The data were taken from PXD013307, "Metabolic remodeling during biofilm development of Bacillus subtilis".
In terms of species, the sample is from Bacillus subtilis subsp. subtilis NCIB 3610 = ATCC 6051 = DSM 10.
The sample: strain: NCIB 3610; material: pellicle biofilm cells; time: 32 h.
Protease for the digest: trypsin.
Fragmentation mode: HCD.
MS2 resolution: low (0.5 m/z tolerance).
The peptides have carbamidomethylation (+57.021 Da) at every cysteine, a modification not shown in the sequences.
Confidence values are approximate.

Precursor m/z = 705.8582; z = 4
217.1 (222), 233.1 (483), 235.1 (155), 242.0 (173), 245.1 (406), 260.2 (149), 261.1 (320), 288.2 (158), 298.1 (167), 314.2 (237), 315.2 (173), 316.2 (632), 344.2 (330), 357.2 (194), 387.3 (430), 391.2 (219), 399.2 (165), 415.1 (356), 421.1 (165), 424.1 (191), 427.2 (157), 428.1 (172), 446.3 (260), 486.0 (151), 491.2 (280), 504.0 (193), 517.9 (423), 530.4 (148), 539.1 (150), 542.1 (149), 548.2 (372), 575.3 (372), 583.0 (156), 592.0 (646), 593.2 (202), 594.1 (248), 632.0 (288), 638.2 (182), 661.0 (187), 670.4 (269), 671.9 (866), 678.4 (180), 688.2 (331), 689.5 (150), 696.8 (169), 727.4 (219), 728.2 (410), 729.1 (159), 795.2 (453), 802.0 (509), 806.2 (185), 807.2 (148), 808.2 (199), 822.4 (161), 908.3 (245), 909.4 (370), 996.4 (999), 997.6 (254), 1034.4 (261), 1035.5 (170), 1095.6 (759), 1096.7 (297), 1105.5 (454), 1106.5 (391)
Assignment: DLLHDPDIDAIFICSPTAVHAQMIK (prob. 0.99)
Error: +1.8 ppm
Matched intensity: 35%
Bonds covered: 12 of 24
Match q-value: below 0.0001
Protein's organism: Bacillus subtilis
Residues whose order the peaks leave open: D1-D5, P6-D7, I8-D9, P16-V19, H20-Q22, I24-K25
Labelled peaks:
ion	m/z
y(12)²⁺	671.9
y(10)	1095.6
y(11)²⁺	592.0
y(14)²⁺	802.0
b(10)	1105.5
b(9)²⁺	517.9
y(13)²⁺	728.2
b(10) M+1	1106.5
y(10) M+1	1096.7
b(9)	1034.4
b(5)	594.1
a(3)	314.2
y(6)	727.4
y(3)	391.2
b(7)	806.2
b(9) M+1	1035.5
y(13)³⁺	486.0
y(2)	260.2